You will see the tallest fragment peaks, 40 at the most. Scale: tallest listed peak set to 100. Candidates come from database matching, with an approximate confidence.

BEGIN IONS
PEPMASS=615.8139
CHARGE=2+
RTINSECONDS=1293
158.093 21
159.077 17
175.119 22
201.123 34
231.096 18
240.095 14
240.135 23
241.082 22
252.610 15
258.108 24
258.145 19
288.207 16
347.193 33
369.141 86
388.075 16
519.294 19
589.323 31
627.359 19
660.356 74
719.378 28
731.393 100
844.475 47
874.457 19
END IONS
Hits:
1) EEQLAALEAEK: fairly confident, 95%
Modifications: none | Precursor error: -0.6 ppm | Explained intensity: 63% | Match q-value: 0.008 | Measured neutral mass: 1229.613 Da
Assigned peaks: {"347.193": "y3", "589.323": "y5", "660.356": "y6", "731.393": "y7", "844.475": "y8", "258.145": "y2-H2O", "241.082": "b2-H2O", "369.141": "b3-H2O", "231.096": "a2", "258.108": "int EQ"}

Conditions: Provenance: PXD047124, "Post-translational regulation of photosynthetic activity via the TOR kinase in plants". The analysed material came from Nicotiana benthamiana. Sample details: material: leaf; treatment: biotin labelling; extract: streptavidin enrichment of biotinylated proteins. Protease: trypsin. Note that the data were acquired on Q Exactive with HCD fragmentation.